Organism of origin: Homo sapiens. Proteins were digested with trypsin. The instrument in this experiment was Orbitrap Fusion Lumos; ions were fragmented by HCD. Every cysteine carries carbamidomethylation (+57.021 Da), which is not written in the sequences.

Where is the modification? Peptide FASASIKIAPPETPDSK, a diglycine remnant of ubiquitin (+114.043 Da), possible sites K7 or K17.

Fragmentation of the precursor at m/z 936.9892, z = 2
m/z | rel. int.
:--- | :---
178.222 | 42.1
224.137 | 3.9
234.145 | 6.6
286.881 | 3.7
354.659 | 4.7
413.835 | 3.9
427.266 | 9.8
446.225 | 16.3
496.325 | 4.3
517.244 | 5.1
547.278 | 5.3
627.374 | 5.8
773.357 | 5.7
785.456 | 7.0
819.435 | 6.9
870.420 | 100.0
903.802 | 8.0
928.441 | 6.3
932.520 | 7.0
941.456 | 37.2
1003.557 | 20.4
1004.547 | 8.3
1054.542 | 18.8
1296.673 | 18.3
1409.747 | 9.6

y8 at 870.420, y9 at 941.456 and b9 at 1003.557 will fit K7 but will not fit K17. Result: site K7, FASASIK[GG]IAPPETPDSK.

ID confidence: almost certain
Annotated peaks:
y8: 870.420
y9: 941.456
b9: 1003.557
y10: 1054.542
y11: 1296.673
y4: 446.225
K[GG]IA internal: 427.266
b8: 932.520
b7: 819.435
y2: 234.145